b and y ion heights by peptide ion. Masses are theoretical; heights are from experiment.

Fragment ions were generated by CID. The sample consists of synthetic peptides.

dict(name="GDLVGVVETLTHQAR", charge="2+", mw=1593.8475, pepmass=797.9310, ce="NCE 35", x=[246.156, 286.140, 374.215, 385.208, 413.730, 442.230, 478.251, 511.274, 527.786, 541.298, 577.320, 605.831, 611.327, 612.321, 640.366, 655.365, 675.357, 711.907, 725.405, 769.409, 769.420, 826.453, 870.457, 955.496, 983.541, 1054.564, 1084.589, 1153.632, 1210.654, 1221.647, 1309.722, 1349.706, 1420.743, 1422.806], rel_int=[20, 58, 61, 43, 4, 60, 17, 278, 57, 139, 62, 355, 13, 406, 78, 218, 2, 427, 256, 87, 87, 405, 49, 703, 36, 1000, 43, 107, 478, 57, 24, 67, 73, 1], assignment=["y2", "b3", "y3", "b4", "y7++", "b5", "y8++", "y4", "y9++", "b6", "y10++", "y11++", "b12++", "y5", "b7", "y12++", "b13++", "y13++", "y6", "b8", "y14++", "y7", "b9", "y8", "b10", "y9", "b11", "y10", "y11", "b12", "y12", "b13", "b14", "y13"])

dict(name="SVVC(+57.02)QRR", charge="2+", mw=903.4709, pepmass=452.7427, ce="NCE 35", x=[175.119, 187.108, 286.176, 310.158, 331.220, 359.693, 365.687, 409.227, 446.207, 459.279, 574.265, 619.309, 718.378, 730.366, 817.446], rel_int=[936, 959, 238, 204, 118, 800, 52, 207, 383, 142, 52, 240, 182, 1000, 2], assignment=["y1", "b2", "b3", "y4++", "y2", "y5++", "b6++", "y6++", "b4", "y3", "b5", "y4", "y5", "b6", "y6"])

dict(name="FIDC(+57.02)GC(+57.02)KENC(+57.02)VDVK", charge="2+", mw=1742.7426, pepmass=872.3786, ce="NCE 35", x=[246.181, 261.160, 361.208, 376.187, 432.200, 441.186, 460.277, 496.247, 536.217, 562.729, 576.263, 593.239, 604.774, 620.307, 642.744, 684.789, 692.278, 734.350, 742.302, 749.792, 753.269, 798.844, 799.326, 863.393, 881.364, 991.488, 1010.407, 1124.450, 1151.518, 1208.540, 1284.481, 1368.570, 1383.549, 1483.597, 1498.576, 1597.644], rel_int=[70, 25, 105, 60, 8, 10, 59, 15, 26, 32, 18, 26, 25, 94, 31, 1000, 37, 265, 668, 359, 69, 120, 120, 483, 24, 116, 131, 206, 61, 164, 47, 39, 98, 86, 868, 105], assignment=["y2", "b2", "y3", "b3", "y7++", "b7++", "y4", "y8++", "b4", "b9++", "y9++", "b5", "y10++", "y5", "b10++", "y11++", "b11++", "y6", "y12++", "b12++", "b6", "y13++", "b13++", "y7", "b7", "y8", "b8", "b9", "y9", "y10", "b10", "y11", "b11", "y12", "b12", "b13"])

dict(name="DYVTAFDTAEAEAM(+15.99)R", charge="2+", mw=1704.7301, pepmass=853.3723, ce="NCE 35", x=[279.098, 322.154, 378.166, 393.191, 397.179, 479.214, 505.216, 522.234, 550.251, 578.751, 593.271, 614.269, 664.793, 697.319, 714.327, 722.314, 793.351, 812.346, 894.399, 913.394, 984.431, 1009.425, 1113.474, 1156.494, 1184.511, 1227.531, 1313.553, 1328.579, 1384.590, 1427.647, 1531.626], rel_int=[82, 70, 107, 283, 3, 119, 16, 509, 194, 15, 485, 2, 129, 360, 210, 535, 318, 162, 333, 226, 273, 749, 305, 1000, 387, 306, 317, 417, 65, 16, 77], assignment=["b2", "y2", "b3", "y3", "y7++", "b4", "y9++", "y4", "b5", "y10++", "y5", "y11++", "y12++", "b6", "y13++", "y6", "y7", "b7", "y8", "b8", "b9", "y9", "b10", "y10", "b11", "y11", "b12", "y12", "b13", "y13", "b14"])

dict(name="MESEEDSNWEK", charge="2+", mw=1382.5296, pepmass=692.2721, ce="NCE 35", x=[261.090, 276.155, 348.122, 389.672, 454.193, 462.235, 477.165, 518.715, 562.231, 576.278, 606.208, 626.752, 663.310, 721.234, 778.337, 808.267, 907.379, 922.309, 1036.422, 1108.389, 1123.454, 1237.431, 1252.496], rel_int=[236, 30, 61, 3, 1, 78, 63, 5, 59, 69, 80, 43, 180, 70, 272, 25, 306, 28, 138, 40, 1000, 81, 69], assignment=["b2", "y2", "b3", "y6++", "y7++", "y3", "b4", "y8++", "y9++", "y4", "b5", "y10++", "y5", "b6", "y6", "b7", "y7", "b8", "y8", "b9", "y9", "b10", "y10"])